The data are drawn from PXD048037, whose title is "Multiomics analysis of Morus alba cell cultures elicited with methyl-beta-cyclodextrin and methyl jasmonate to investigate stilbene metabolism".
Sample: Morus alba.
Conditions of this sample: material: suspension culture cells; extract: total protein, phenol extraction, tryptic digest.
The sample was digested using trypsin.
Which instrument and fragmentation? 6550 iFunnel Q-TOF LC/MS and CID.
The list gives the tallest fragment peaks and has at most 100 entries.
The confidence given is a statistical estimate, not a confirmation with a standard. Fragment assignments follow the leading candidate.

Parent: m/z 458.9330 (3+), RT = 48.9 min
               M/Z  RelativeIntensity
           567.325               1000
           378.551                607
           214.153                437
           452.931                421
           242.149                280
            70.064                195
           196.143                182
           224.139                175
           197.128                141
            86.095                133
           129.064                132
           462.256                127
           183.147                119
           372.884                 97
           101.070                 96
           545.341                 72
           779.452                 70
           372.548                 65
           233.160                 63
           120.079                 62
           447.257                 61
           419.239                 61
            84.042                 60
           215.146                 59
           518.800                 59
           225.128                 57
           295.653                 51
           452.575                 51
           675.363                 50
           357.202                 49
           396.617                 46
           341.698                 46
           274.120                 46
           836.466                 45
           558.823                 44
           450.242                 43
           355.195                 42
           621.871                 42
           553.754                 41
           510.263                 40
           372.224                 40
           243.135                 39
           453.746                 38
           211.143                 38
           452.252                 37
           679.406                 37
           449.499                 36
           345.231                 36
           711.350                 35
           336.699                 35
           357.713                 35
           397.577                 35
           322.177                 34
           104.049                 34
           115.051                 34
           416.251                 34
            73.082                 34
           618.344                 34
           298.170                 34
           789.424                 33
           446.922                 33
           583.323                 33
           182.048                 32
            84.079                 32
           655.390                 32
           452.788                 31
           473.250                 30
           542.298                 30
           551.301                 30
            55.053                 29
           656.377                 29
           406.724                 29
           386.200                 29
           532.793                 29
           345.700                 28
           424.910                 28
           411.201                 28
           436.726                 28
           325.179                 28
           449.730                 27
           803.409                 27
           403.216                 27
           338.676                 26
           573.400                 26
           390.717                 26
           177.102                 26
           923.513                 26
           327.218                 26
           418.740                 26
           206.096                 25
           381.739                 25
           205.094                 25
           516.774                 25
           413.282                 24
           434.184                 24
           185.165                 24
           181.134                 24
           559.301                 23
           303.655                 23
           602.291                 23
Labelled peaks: y(3) at 345.231; y(5) at 545.341; y(6)^2+ at 341.698; y(7) at 779.452; y(8) at 836.466; y(8)^2+ at 418.740; y(9) at 923.513; y(9)^2+ at 462.256; y(10)^2+ at 518.800; y(11)^2+ at 567.325; y(11)^3+ at 378.551; b(2) at 242.149; y(9)-17^2+ at 453.746; y(11)-17^2+ at 558.823; b(2)-18 at 224.139; b(2)-17 at 225.128; b(3)-17 at 322.177; b(8)-18^2+ at 406.724; b(9)-18^2+ at 450.242; a(1) at 101.070; a(2) at 214.153; parent-18^3+ at 452.931; int IP at 211.143; int PLSG at 355.195; int PLSGP at 452.252; P immonium at 70.064; L/I immonium at 86.095
Shortlist:
* QIPLSGPHSIIGR (prob. 0.99)
Molecular formula: C61H103N19O17; Monoisotopic mass: 1373.7779 Da; Precursor mass error: -0.6 ppm; Matched intensity: 58%; Bonds covered: 8 of 12; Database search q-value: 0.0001; Source protein: superoxide dismutase (L484_010230, W9RSS6); Precursor neutral mass: 1373.777 Da; Stretches of unproven order: Q1-I2, S9-I10, I11-R13